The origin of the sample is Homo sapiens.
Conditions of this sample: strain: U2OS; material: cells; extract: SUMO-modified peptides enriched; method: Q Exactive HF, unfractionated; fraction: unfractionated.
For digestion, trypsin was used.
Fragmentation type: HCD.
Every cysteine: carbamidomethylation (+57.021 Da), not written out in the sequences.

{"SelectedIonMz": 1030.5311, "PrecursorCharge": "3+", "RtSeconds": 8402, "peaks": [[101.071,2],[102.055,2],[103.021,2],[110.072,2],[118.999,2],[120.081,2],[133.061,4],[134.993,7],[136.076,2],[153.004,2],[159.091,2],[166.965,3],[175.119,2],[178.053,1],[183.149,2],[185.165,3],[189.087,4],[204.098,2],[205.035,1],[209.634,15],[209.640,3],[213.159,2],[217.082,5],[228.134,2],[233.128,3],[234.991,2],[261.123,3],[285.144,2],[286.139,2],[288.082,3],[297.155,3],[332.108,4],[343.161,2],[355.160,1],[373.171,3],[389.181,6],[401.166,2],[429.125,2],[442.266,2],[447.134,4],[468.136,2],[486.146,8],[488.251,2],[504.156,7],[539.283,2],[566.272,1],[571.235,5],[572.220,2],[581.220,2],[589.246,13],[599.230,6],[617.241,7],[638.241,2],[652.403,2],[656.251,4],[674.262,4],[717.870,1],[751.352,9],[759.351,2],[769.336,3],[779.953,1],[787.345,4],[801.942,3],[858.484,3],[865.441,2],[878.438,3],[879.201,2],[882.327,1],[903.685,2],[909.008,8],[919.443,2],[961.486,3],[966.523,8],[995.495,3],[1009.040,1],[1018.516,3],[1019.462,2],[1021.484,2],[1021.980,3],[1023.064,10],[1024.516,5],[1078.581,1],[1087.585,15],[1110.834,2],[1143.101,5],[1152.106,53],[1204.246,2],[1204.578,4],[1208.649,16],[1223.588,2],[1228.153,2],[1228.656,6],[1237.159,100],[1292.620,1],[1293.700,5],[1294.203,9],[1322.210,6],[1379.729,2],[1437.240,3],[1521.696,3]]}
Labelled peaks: [(175.119, "y1 +R"), (801.942, "y14++"), (858.484, "y15++ +L"), (909.008, "y16++ +T"), (966.523, "y17++ +D"), (1023.064, "y18++ +L"), (1087.585, "y19++ +E"), (1152.106, "y20++ +E"), (1208.649, "y21++ +I"), (1237.159, "y22++ +G"), (1293.700, "y23++ +I"), (1322.210, "y24++ +G"), (1379.729, "y25++ +D"), (1437.240, "y26++ +D"), (217.082, "b2 +SE"), (332.108, "b3 +D"), (447.134, "b4 +D"), (504.156, "b5 +G"), (617.241, "b6 +I"), (674.262, "b7 +G"), (787.345, "b8 +I"), (1078.581, "y19-H2O++"), (1143.101, "y20-H2O++"), (1228.153, "y22-H2O++"), (1228.656, "y22-NH3++"), (429.125, "b4-H2O"), (486.146, "b5-H2O"), (599.230, "b6-H2O"), (656.251, "b7-H2O"), (769.336, "b8-H2O"), (189.087, "a2"), (589.246, "a6"), (759.351, "a8"), (1024.516, "parent-H2O+++"), (228.134, "GIG internal"), (286.139, "DGI internal"), (288.082, "DDG internal"), (343.161, "DGIG internal"), (401.166, "DDGI internal"), (101.071, "imm Q"), (102.055, "imm E"), (1294.203, "y23++ iso1")]
Candidate: SEDDGIGIEELDTLQLELETLLSSASRR, 0.90
PTMs: none | Precursor error: +9.8 ppm | Order not fixed by the main ion series: S1-E2, Q15-R27